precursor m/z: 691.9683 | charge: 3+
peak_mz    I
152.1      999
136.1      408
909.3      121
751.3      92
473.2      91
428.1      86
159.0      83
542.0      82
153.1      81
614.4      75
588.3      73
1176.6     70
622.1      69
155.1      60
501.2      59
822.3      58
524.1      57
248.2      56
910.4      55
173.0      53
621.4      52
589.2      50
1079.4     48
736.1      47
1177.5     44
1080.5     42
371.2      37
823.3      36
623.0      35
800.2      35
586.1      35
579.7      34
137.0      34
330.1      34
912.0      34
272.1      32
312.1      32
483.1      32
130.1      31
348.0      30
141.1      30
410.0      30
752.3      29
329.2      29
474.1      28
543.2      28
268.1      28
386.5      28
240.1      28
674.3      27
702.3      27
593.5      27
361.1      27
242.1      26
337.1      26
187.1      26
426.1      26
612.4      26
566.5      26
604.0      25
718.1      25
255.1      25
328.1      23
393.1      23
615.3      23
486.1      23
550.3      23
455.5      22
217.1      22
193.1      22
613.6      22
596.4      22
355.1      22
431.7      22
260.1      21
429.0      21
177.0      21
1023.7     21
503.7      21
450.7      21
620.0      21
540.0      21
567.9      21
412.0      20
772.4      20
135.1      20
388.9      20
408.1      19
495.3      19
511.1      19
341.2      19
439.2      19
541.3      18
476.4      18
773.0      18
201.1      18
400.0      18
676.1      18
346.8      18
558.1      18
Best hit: SATS[Phospho]GDIWPGLSAYDNSPR, 65%; or SATSGDIWPGLS[Phospho]AYDNSPR, 25%; or SAT[Phospho]SGDIWPGLSAYDNSPR, 5%
The peaks do not settle the modification site.
Species: Mus musculus; Observed mass: 2072.883 Da
Peak assignments (first sequence):
136.1 imm(Y)
909.3 y8
751.3 y6
473.2 y4
588.3 y5
1176.6 y11
501.2 b6-98
822.3 y7
910.4 y8 isotope
1079.4 y10
1177.5 y11 isotope
823.3 y7 isotope
800.2 b8-98
272.1 y2
329.2 b4-98
474.1 y4 isotope
255.1 y2-17
260.1 b3

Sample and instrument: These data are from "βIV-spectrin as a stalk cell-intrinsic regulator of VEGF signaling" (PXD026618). Source species: Mus musculus. Sample details: material: endothelial cells; extract: phosphopeptide enrichment, TiO2. Which instrument? Orbitrap Fusion Lumos. Fragment m/z values are accurate only to about 0.5.